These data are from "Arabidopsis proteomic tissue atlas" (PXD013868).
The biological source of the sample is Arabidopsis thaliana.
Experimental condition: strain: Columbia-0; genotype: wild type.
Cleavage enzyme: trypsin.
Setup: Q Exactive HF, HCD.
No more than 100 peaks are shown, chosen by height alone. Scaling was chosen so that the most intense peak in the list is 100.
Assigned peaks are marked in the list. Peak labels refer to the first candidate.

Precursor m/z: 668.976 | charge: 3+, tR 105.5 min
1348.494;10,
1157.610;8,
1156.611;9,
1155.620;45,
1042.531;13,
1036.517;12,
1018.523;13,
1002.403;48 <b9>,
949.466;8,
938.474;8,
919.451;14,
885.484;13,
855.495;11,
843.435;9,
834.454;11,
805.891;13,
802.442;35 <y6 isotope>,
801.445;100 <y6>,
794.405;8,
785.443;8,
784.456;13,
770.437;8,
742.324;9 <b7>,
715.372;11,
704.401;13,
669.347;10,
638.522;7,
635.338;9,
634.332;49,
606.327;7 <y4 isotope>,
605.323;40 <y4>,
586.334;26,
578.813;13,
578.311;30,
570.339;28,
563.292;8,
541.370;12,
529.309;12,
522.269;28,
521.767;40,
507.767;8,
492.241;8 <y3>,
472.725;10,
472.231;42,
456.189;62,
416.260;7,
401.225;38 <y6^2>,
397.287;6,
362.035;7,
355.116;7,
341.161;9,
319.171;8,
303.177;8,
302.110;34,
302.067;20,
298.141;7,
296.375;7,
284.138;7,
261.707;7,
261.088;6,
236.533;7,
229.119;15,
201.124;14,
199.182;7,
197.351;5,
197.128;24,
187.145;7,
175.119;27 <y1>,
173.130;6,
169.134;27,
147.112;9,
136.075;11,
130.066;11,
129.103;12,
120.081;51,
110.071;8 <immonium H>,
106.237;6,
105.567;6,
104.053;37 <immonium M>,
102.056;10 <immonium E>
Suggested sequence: MDSHSLAMEMAPVIMWR
Match confidence: probable, 90%
Chemical formula: C86H137N23O24S4
Theoretical neutral mass: 2003.9090 Da
Intensity explained: 27%
Measured neutral mass: 2003.906 Da
Stretches of unproven order: M1-A7, M8-E9, M10-A11, P12-V13, M15-W16